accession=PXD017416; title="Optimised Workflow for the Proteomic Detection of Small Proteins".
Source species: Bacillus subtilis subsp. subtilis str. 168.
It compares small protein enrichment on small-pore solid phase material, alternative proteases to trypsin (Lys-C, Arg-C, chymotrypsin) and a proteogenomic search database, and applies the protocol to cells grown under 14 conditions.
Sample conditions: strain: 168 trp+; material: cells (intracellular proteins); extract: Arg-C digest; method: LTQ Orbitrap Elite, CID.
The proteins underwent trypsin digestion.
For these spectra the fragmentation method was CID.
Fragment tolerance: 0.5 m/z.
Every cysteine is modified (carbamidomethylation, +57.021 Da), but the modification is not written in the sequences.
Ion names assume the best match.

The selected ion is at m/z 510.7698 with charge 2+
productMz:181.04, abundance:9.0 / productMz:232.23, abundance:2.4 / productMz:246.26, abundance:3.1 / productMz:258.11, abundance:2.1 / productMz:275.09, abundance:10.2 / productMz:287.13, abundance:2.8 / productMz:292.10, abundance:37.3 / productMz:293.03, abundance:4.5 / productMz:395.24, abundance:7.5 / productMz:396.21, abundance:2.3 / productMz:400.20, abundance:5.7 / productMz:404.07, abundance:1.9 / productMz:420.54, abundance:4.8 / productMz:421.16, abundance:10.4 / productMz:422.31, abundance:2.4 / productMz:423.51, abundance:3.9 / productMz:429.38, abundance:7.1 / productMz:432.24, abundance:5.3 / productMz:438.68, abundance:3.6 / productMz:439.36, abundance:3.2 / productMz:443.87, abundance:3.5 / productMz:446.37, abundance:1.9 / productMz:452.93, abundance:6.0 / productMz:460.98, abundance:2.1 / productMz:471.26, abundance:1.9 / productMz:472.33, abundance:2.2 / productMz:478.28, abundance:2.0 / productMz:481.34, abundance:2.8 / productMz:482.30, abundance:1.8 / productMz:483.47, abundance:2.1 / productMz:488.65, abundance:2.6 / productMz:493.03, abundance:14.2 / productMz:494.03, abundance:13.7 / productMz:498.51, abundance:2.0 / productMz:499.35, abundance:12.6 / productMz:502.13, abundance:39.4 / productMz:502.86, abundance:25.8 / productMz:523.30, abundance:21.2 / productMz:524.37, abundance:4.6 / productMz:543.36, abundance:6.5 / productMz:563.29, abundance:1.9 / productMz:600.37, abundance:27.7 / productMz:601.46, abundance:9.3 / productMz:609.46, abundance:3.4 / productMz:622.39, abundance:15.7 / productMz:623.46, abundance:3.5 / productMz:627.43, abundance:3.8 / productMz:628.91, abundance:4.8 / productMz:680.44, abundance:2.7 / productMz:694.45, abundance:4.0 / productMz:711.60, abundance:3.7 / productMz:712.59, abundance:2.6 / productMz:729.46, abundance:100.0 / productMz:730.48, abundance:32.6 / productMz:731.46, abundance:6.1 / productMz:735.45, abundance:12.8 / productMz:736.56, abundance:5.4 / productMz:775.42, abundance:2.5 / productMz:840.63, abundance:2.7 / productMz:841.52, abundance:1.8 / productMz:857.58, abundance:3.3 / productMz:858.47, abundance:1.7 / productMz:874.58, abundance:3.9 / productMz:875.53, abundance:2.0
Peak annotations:
y2	246.26
b2-NH3	275.09
b2	292.10
b3	421.16
b3 isotope	422.31
b4	478.28
precursor-H2O^2	502.13
y5	543.36
y6	600.37
y6 isotope	601.46
y7	729.46
y7 isotope	730.48
b7	775.42
Top hit: YQEGPSIVK
Probability: 0.99
Formula: C46H73N11O15 | Calculated mass: 1019.5288 Da | Precursor error: -3.6 ppm | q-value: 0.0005 | Protein: Orotidine 5'-phosphate decarboxylase (pyrF, P25971) | Cleavage: one end was not made by the enzyme | Residues whose order the peaks leave open: Y1-Q2, P5-I7, V8-K9